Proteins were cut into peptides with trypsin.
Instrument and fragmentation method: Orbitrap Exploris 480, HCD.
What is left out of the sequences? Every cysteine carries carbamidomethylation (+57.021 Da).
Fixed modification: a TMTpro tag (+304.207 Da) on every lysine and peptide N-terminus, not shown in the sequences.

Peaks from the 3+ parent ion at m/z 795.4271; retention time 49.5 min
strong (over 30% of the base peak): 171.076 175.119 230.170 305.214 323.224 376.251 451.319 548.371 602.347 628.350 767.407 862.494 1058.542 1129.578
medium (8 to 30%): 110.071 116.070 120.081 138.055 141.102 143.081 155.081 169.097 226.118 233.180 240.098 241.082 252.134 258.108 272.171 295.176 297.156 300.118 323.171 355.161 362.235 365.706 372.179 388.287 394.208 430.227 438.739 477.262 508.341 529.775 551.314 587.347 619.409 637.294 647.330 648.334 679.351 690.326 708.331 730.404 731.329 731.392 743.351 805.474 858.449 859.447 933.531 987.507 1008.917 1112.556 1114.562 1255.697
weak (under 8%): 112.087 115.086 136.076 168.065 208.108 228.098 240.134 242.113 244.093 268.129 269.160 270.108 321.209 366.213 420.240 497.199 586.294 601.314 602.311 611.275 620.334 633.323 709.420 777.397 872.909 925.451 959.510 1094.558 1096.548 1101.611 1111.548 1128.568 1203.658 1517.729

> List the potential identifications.
APEQEQAAPGPAAGGEAPK (confident, 99%)

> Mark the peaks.
226.118 -> internal APG, 240.098 -> internal GEA-H2O, 240.134 -> internal AAP, 244.093 -> internal GGE, 252.134 -> internal PGP, 258.108 -> internal GEA, 297.156 -> internal AAPG, 305.214 -> cleaved tag, 323.171 -> internal APGP, 355.161 -> internal PEQ, 366.213 -> y4-NH3^2+, 376.251 -> b1, 394.208 -> internal PGPAA, 451.319 -> y1, 548.371 -> y2, 551.314 -> y9^2+, 602.347 -> b3, 619.409 -> y3, 628.350 -> y11^2+, 730.404 -> b4, 805.474 -> y5, 859.447 -> b5, 862.494 -> y6, 933.531 -> y7, 959.510 -> a6, 987.507 -> b6, 1058.542 -> b7, 1101.611 -> y9, 1112.556 -> b8-NH3, 1129.578 -> b8, 1255.697 -> y11

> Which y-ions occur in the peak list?
y1, y2, y3, y5, y6, y7, y9 and y11.